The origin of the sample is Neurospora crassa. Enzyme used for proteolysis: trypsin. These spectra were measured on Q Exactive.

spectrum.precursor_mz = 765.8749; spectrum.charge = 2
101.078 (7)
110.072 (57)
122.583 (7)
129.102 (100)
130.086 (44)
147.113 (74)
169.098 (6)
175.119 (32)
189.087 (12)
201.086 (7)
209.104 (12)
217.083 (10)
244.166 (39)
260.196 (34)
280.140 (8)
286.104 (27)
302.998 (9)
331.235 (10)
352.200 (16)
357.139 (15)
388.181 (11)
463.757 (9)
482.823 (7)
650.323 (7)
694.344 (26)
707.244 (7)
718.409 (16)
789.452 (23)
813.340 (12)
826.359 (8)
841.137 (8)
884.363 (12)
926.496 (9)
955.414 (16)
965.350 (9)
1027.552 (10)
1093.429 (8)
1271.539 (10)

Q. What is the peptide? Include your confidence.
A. DTSAETHAAASSAALK, 99%

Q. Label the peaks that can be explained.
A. 110.072: Imm-H, 129.102: y1-H2O, 130.086: y1-NH3, 147.113: y1, 189.087: a2, 201.086: int. AE, 209.104: int. HA, 217.083: b2, 260.196: y2, 280.140: int. HAA, 286.104: b3-H2O, 331.235: y3, 357.139: b4-H2O, 463.757: y10^2+, 718.409: y8, 789.452: y9, 813.340: b8, 884.363: b9, 926.496: y10, 955.414: b10, 1027.552: y11, 1271.539: b14